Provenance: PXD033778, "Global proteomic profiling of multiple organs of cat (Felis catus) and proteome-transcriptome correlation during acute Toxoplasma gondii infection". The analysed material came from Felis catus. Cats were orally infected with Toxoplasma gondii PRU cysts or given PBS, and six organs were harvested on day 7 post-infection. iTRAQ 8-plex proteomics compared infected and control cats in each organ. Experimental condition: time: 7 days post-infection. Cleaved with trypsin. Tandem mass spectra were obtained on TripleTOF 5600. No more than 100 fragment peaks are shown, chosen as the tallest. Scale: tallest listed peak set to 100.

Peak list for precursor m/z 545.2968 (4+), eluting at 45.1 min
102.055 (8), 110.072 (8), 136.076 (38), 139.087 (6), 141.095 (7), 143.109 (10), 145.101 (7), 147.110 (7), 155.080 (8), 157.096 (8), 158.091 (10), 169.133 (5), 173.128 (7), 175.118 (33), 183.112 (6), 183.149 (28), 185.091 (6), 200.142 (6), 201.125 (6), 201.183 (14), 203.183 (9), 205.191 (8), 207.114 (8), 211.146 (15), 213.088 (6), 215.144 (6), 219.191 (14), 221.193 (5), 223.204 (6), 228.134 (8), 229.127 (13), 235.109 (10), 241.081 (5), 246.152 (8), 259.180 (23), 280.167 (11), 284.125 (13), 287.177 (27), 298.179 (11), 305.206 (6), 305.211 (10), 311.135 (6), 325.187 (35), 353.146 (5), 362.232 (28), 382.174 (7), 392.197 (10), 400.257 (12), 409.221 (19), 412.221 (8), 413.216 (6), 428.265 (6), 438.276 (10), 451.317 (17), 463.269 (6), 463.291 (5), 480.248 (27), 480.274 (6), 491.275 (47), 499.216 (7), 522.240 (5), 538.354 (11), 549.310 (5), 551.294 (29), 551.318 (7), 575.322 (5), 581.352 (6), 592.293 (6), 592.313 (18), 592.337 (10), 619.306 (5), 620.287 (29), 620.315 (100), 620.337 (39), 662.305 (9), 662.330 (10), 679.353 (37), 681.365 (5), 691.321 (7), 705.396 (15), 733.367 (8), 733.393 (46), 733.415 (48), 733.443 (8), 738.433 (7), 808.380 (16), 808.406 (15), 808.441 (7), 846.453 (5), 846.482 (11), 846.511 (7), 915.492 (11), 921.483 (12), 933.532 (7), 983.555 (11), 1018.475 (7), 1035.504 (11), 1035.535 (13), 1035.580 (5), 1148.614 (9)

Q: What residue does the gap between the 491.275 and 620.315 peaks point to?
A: The step is 129.040; glutamate (E) has residue mass 129.043 and matches it.

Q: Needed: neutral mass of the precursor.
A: Multiplying (m/z − 1.00728) by 4 gives a neutral mass of 2177.158 Da.

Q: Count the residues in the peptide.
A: 17 residues in total.

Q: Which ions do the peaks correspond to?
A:
- 102.055: imm(E)
- 136.076: imm(Y)
- 157.096: int SP-CO
- 158.091: y1-NH3
- 173.128: int LS-CO
- 175.118: y1
- 183.112: int LS-H2O
- 185.091: int SP
- 201.125: int LS
- 207.114: int AY-CO
- 228.134: int LN
- 229.127: y2-NH3
- 235.109: int AY
- 246.152: y2
- 305.211: tag ion
- 325.187: int PLN
- 362.232: b1
- 392.197: y3-NH3
- 409.221: y3
- 412.221: int SPLN
- 463.291: a2
- 480.248: y4
- 491.275: b2
- 551.294: y5
- 592.313: a3
- 620.315: b3
- 662.330: y6-NH3
- 679.353: y6
- 733.393: b4
- 808.406: y7
- 846.482: b5
- 915.492: b6-H2O
- 921.483: y8
- 933.532: b6
- 1018.475: y9-NH3
- 1035.535: y9
- 1148.614: y10

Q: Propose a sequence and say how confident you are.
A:
#1 (itraq8)-GEELLSPLNLEQAAYAR	99%

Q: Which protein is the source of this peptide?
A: Myosin IC (MYO1C, A0ABI8ALD7), residues 370 to 386.

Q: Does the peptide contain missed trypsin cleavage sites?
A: It has none.

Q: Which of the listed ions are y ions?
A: y1, y2, y3, y4, y5, y6, y7, y8, y9 and y10.